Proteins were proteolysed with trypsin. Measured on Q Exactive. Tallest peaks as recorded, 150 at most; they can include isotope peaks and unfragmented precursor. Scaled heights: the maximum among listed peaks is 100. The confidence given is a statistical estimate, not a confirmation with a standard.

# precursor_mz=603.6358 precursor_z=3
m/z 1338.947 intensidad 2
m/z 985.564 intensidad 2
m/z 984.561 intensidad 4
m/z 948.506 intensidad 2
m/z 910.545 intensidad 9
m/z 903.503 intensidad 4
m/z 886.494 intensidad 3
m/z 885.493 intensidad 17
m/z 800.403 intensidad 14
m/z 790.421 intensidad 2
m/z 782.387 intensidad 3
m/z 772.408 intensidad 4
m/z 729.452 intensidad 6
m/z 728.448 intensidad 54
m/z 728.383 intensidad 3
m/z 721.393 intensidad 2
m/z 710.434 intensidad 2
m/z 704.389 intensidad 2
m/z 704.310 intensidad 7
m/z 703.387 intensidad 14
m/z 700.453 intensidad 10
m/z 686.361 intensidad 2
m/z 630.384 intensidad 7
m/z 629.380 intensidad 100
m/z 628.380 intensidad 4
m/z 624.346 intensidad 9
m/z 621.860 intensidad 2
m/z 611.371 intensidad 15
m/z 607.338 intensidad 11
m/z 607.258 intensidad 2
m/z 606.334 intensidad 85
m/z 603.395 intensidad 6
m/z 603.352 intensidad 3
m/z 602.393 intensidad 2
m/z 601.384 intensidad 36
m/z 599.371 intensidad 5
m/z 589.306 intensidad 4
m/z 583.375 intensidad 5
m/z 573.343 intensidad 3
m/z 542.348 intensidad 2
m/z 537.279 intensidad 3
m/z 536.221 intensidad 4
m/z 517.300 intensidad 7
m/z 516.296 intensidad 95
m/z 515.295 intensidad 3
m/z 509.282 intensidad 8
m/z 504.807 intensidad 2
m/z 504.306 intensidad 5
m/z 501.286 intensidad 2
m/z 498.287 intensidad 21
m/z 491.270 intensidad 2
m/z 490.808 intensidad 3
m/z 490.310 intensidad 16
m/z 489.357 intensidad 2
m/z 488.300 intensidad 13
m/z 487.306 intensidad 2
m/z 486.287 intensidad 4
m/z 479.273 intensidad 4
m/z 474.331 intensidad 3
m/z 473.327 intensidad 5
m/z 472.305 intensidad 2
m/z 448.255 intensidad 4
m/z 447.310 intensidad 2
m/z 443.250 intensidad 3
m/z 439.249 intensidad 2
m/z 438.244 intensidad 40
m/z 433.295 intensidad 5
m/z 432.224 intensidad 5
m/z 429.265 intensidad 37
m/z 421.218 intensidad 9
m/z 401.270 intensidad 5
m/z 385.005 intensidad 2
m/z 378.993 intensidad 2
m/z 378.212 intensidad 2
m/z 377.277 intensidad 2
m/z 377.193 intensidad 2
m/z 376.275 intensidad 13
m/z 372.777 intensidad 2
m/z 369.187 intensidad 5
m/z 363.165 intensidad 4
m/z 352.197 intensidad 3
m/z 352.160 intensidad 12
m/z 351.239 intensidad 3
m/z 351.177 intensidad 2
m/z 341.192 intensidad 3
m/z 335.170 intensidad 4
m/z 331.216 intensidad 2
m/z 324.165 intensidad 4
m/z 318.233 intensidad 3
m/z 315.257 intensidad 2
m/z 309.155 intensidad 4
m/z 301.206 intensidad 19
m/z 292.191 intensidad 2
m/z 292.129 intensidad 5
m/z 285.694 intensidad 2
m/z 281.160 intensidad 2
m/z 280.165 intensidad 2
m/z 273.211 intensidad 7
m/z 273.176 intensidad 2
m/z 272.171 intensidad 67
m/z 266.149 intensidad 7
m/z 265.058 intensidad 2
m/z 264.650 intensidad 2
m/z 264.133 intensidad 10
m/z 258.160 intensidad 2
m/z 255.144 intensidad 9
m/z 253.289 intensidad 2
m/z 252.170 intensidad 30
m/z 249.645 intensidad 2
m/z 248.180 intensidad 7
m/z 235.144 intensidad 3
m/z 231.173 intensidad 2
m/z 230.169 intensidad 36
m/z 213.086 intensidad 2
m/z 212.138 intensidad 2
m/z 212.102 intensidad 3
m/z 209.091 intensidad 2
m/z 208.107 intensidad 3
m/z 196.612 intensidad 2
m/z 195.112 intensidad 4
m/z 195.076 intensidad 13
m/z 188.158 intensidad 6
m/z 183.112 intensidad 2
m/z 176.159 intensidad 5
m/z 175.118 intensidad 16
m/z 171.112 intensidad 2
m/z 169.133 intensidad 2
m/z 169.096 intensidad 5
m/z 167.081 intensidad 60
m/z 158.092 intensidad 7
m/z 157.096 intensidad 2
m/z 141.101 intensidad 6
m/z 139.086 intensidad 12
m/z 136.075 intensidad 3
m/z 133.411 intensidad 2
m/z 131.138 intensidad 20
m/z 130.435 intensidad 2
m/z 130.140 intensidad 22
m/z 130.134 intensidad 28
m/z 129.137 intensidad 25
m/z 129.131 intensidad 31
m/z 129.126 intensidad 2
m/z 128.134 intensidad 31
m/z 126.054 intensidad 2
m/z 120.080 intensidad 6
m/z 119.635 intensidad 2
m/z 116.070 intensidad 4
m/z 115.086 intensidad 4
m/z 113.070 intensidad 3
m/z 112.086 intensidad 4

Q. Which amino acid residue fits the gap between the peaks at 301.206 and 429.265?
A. The gap amounts to 128.059; the matching residue is glutamine (Q) at residue mass 128.059.

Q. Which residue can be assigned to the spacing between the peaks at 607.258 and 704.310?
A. The interval measures 97.052 and matches proline (P), residue mass 97.053.

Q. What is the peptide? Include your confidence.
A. [TMT6plex]-AQSLVIS[Phospho]PPAPS[Phospho]PR 99%

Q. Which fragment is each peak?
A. 112.086 (imm(R-NH3)), 128.134 (tag reporter), 129.126 (tag reporter), 129.131 (tag reporter), 129.137 (tag reporter), 130.134 (tag reporter), 130.140 (tag reporter), 131.138 (tag reporter), 141.101 (PA-CO internal), 158.092 (y1-NH3), 169.096 (PA internal), 175.118 (y1), 195.112 (PP internal), 230.169 (intact tag), 231.173 (intact tag isotope), 255.144 (y2-NH3), 265.058 (S[Phospho]P internal), 266.149 (PPA internal), 272.171 (y2), 273.176 (y2 isotope), 273.211 (a1), 301.206 (b1), 341.192 (y3-H3PO4), 352.197 (y7-H3PO4^2+), 401.270 (a2), 429.265 (b2), 438.244 (y4-H3PO4), 439.249 (y4-H3PO4 isotope), 488.300 (a3), 498.287 (b3-H2O), 509.282 (y5-H3PO4), 516.296 (b3), 517.300 (b3 isotope), 536.221 (y4), 601.384 (a4), 602.393 (a4 isotope), 606.334 (y6-H3PO4), 607.258 (y5), 607.338 (y6-H3PO4 isotope), 611.371 (b4-H2O), 629.380 (b4), 630.384 (b4 isotope), 700.453 (a5), 703.387 (y7-H3PO4), 704.310 (y6), 704.389 (y7-H3PO4 isotope), 710.434 (b5-H2O), 728.448 (b5), 729.452 (b5 isotope), 910.545 (b7-H3PO4)

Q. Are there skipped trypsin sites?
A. Zero missed sites.